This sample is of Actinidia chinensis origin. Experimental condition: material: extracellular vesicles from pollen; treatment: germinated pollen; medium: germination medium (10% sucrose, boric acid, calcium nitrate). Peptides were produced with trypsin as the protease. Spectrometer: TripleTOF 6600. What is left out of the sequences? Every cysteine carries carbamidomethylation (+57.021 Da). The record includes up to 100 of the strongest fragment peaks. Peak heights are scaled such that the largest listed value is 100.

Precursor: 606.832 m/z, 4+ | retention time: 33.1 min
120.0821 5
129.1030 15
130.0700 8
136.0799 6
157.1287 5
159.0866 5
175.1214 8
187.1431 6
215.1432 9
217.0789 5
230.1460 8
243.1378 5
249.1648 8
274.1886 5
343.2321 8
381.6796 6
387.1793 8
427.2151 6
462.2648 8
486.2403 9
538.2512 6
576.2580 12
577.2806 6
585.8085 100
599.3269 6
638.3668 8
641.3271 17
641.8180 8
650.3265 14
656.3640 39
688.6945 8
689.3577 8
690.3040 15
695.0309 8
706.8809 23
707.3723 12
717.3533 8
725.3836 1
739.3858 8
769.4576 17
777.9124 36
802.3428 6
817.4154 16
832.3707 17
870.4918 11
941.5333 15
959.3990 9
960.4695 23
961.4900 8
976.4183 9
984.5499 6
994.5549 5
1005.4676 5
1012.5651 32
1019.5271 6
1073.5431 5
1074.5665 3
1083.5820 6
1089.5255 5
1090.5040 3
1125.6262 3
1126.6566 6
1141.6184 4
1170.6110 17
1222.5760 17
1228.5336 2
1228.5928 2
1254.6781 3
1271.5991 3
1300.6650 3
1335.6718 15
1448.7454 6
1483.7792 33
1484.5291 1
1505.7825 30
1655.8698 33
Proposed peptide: TKIPSEITAALEPIKDNEEAVR
Certainty: confident, 99%
Other candidates: none found
Calculated mass: 2423.2908 Da | Matched intensity: 57% | Bond coverage: 15 of 21 | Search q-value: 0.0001 | From protein: Methylenetetrahydrofolate reductase (CEY00_Acc00387, A0A2R6S0G5) | Protein positions: 245-266 | Taxon: Actinidia chinensis | Residues whose order the peaks leave open: T1-K2, P4-E6, N17-A20
Identified fragments: 585.81 = y(10)^2+, 656.36 = b(6), 777.91 = y(14)^2+, 1483.78 = y(13), 1655.87 = y(15), 1012.57 = b(10), 706.88 = y(12)^2+, 960.47 = y(8), 769.46 = b(7), 832.37 = y(7), 641.33 = y(11)-H2O^2+, 1170.61 = y(10), 941.53 = b(9), 650.33 = y(11)^2+, 870.49 = b(8), 641.82 = y(11)-NH3^2+, 175.12 = y(1), 230.15 = b(2), 343.23 = b(3), 462.26 = b(9)-H2O^2+, 717.35 = y(6), 427.22 = int IPSE, 274.19 = y(2), 994.55 = b(10)-H2O, 1073.54 = y(9), 1254.68 = b(12)